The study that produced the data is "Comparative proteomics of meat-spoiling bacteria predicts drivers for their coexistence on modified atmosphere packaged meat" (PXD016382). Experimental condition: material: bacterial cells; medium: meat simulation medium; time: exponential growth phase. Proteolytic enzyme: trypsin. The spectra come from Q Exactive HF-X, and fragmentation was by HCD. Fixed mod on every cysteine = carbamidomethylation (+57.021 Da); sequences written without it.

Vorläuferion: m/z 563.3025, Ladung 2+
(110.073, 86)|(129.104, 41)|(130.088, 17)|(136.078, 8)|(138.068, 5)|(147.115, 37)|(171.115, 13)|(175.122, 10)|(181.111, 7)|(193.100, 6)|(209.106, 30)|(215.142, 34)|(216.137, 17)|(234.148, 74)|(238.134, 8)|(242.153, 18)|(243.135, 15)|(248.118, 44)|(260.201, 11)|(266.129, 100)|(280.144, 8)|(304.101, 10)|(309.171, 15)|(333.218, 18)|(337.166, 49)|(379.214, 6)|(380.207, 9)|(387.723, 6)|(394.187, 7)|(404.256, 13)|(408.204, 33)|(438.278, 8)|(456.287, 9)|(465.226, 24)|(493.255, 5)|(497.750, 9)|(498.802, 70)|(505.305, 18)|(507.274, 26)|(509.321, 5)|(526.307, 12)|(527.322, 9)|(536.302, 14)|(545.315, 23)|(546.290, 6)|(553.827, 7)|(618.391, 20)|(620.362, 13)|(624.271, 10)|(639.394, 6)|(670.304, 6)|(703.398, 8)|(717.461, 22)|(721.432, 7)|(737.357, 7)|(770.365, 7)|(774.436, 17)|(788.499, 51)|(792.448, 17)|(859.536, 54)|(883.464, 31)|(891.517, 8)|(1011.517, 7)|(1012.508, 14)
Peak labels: 147.115 is y1, 260.201 is y2, 526.307 is y4, 639.394 is y5, 883.464 is y7, 1012.508 is y8, 243.135 is b2, 737.357 is b6, 129.104 is y1-H2O, 130.088 is y1-NH3, 497.750 is y8-H2O++, 215.142 is a2, 110.073 is H immonium
Call: LEDEIHELK
How sure: 99%
Could also be: none in contention
Elemental formula: C49H80N12O18; Monoisotopic mass: 1124.5714 Da; Precursor error: +16.9 ppm; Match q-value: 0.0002; From protein: Transcription elongation factor GreA (greA, A0A1D2L036); Protein positions: 30-38; Organism: Brochothrix thermosphacta; Observed mass: 1124.590 Da